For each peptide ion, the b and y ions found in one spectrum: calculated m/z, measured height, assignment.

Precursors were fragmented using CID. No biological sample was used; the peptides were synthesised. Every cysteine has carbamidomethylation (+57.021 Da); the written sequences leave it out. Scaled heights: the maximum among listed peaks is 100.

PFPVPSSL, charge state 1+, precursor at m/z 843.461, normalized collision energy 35
(245.128, 6) "b_2"; (306.166, 1) "y_3"; (342.181, 15) "b_3"; (403.219, 100) "y_4"; (441.250, 50) "b_4";
(502.287, 2) "y_5"; (538.302, 3) "b_5"; (599.340, 91) "y_6"; (625.334, 5) "b_6"; (712.366, 11) "b_7";
(746.408, 12) "y_7"

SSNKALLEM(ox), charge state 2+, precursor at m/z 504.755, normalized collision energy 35
(166.053, 27) "y_1"; (175.071, 5) "b_2"; (289.114, 3) "b_3"; (295.096, 48) "y_2"; (408.180, 92) "y_3";
(417.209, 28) "b_4"; (422.232, 3) "b_8²⁺"; (461.239, 5) "y_8²⁺"; (488.246, 18) "b_5"; (521.264, 18) "y_4";
(592.301, 32) "y_5"; (601.330, 97) "b_6"; (714.414, 100) "b_7"; (720.396, 9) "y_6"; (834.439, 23) "y_7";
(843.457, 64) "b_8"

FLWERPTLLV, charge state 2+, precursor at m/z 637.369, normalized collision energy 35
(231.170, 11) "y_2"; (261.160, 8) "b_2"; (349.732, 1) "y_6²⁺"; (447.239, 4) "b_3"; (507.293, 19) "y_8²⁺";
(522.287, 14) "b_8²⁺"; (542.355, 13) "y_5"; (563.835, 6) "y_9²⁺"; (576.282, 6) "b_4"; (578.829, 100) "b_9²⁺";
(698.456, 11) "y_6"; (732.383, 12) "b_5"; (827.499, 10) "y_7"; (829.436, 1) "b_6"; (930.483, 3) "b_7";
(1013.578, 35) "y_8"; (1043.567, 25) "b_8"; (1156.651, 4) "b_9"

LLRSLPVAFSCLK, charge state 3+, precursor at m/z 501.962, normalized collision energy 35
(147.113, 1) "y_1"; (227.175, 2) "b_2"; (260.197, 4) "y_2"; (292.200, 2) "b_5²⁺"; (327.668, 35) "y_5²⁺";
(340.726, 63) "b_6²⁺"; (363.186, 37) "y_6²⁺"; (383.277, 1) "b_3"; (390.261, 86) "b_7²⁺"; (412.720, 2) "y_7²⁺";
(420.228, 13) "y_3"; (425.779, 75) "b_8²⁺"; (461.247, 29) "y_8²⁺"; (470.309, 3) "b_4"; (507.260, 23) "y_4";
(542.829, 9) "b_10²⁺"; (583.393, 27) "b_5"; (622.845, 2) "b_11²⁺"; (639.355, 18) "y_11²⁺"; (654.328, 100) "y_5";
(679.387, 5) "b_12²⁺"; (680.445, 2) "b_6"; (695.897, 2) "y_12²⁺"; (725.365, 91) "y_6"; (779.514, 36) "b_7";
(824.433, 8) "y_7"; (850.551, 20) "b_8"; (921.486, 2) "y_8"

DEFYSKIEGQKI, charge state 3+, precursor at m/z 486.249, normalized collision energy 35
(245.077, 28) "b_2"; (344.205, 2) "y_6²⁺"; (385.671, 2) "b_6²⁺"; (392.145, 8) "b_3"; (408.253, 3) "y_7²⁺";
(442.213, 5) "b_7²⁺"; (445.277, 8) "y_4"; (451.769, 23) "y_8²⁺"; (506.735, 3) "b_8²⁺"; (533.301, 36) "y_9²⁺";
(555.209, 3) "b_4"; (574.320, 6) "y_5"; (599.275, 2) "b_10²⁺"; (606.835, 100) "y_10²⁺"; (642.241, 1) "b_5";
(663.322, 5) "b_11²⁺"; (671.356, 1) "y_11²⁺"; (687.404, 2) "y_6"; (770.336, 2) "b_6"

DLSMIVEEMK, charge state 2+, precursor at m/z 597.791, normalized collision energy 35
(229.118, 21) "b_2"; (278.153, 5) "y_2"; (316.150, 15) "b_3"; (407.196, 16) "y_3"; (440.219, 2) "y_7²⁺";
(447.191, 11) "b_4"; (483.735, 14) "y_8²⁺"; (536.238, 42) "y_4"; (540.277, 3) "y_9²⁺"; (560.275, 41) "b_5";
(635.307, 77) "y_5"; (659.343, 26) "b_6"; (748.391, 63) "y_6"; (788.386, 14) "b_7"; (879.431, 34) "y_7";
(917.428, 7) "b_8"; (966.463, 100) "y_8"; (1048.469, 15) "b_9"

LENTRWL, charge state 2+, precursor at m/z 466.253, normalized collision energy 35
(243.134, 46) "b_2"; (318.181, 9) "y_2"; (345.190, 1) "y_5²⁺"; (357.177, 5) "b_3"; (400.706, 18) "b_6²⁺";
(409.711, 4) "y_6²⁺"; (458.225, 99) "b_4"; (474.282, 6) "y_3"; (575.330, 12) "y_4"; (614.326, 15) "b_5";
(689.373, 100) "y_5"; (800.405, 10) "b_6"; (818.416, 12) "y_6"

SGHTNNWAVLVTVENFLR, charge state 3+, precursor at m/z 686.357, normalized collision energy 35
(282.120, 2) "b_3"; (288.203, 16) "y_2"; (383.167, 2) "b_4"; (389.216, 2) "y_6²⁺"; (399.170, 2) "b_7²⁺";
(434.688, 5) "b_8²⁺"; (435.271, 16) "y_3"; (439.740, 4) "y_7²⁺"; (484.223, 23) "b_9²⁺"; (489.274, 11) "y_8²⁺";
(497.210, 3) "b_5"; (540.765, 58) "b_10²⁺"; (545.816, 8) "y_9²⁺"; (549.314, 40) "y_4"; (590.299, 100) "b_11²⁺";
(595.351, 6) "y_10²⁺"; (611.253, 5) "b_6"; (630.869, 2) "y_11²⁺"; (640.823, 41) "b_12²⁺"; (678.357, 82) "y_5";
(754.878, 43) "b_14²⁺"; (777.425, 50) "y_6"; (780.930, 3) "y_13²⁺"; (797.333, 5) "b_7"; (811.900, 9) "b_15²⁺";
(837.952, 1) "y_14²⁺"; (868.370, 13) "b_8"; (878.473, 75) "y_7"; (885.434, 46) "b_16²⁺"; (888.476, 2) "y_15²⁺";
(941.976, 74) "b_17²⁺"; (967.438, 24) "b_9"; (977.541, 27) "y_8"; (985.516, 2) "y_17²⁺"; (1080.522, 14) "b_10";
(1090.625, 7) "y_9"; (1179.591, 8) "b_11"; (1189.694, 2) "y_10"

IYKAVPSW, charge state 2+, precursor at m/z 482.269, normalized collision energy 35
(205.097, 13) "y_1"; (277.155, 6) "b_2"; (292.129, 12) "y_2"; (389.182, 100) "y_3"; (405.250, 4) "b_3";
(476.287, 4) "b_4"; (488.250, 2) "y_4"; (559.287, 3) "y_5"; (575.355, 96) "b_5"; (672.408, 7) "b_6";
(687.382, 19) "y_6"; (759.440, 20) "b_7"; (850.446, 2) "y_7"